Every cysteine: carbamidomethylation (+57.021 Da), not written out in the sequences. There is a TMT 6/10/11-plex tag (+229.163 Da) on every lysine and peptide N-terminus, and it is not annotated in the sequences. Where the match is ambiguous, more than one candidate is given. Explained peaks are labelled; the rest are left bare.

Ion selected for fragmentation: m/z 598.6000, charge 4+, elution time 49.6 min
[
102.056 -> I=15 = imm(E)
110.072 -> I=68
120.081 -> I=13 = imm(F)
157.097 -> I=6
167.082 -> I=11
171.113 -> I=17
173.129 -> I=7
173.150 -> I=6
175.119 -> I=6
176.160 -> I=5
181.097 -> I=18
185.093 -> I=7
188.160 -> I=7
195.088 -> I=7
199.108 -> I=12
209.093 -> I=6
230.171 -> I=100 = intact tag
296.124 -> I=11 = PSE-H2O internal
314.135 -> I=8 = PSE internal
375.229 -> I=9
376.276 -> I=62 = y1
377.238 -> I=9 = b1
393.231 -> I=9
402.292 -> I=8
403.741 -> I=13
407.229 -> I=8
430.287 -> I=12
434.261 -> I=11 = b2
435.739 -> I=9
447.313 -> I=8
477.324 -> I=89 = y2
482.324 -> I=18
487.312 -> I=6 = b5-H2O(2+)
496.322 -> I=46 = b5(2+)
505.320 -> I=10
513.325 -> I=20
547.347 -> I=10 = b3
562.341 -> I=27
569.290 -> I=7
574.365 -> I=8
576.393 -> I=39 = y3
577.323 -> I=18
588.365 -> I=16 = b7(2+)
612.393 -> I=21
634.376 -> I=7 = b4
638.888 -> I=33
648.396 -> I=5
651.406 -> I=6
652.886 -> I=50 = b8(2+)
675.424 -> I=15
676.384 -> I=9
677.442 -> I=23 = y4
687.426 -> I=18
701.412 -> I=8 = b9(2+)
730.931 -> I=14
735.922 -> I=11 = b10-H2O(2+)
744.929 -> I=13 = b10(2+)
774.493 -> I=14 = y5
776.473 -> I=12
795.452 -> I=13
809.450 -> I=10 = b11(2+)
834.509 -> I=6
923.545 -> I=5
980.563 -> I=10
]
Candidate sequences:
1. FGLSKPSEPSEPTVTK (near certain, 99%)
Elemental formula: C100[13C]12H182N21[15N]3O32 | Calculated mass: 2390.3666 Da | Share of listed intensity explained: 52% | Cleavages seen: 14 of 15 | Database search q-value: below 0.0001 | Source protein: Titin (Ttn, A2ASS6) | Species: Mus musculus | Residues whose order the peaks leave open: P6-S7
Apparently also in the isolation window: TVM[Oxidation]VHGFTLGEK [z=3] - 430.287 b2, 505.320 y2, 562.341 y3, 577.323 b3, 675.424 y4, 776.473 y5, 923.545 y6, 980.563 y7

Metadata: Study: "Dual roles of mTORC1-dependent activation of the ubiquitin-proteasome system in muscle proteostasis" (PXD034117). Source organism: Mus musculus. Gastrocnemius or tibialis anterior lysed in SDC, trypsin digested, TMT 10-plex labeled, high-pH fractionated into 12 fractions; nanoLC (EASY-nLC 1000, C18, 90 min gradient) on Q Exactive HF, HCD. Sample conditions: material: skeletal muscle. Protease: trypsin. Spectra from Q Exactive HF.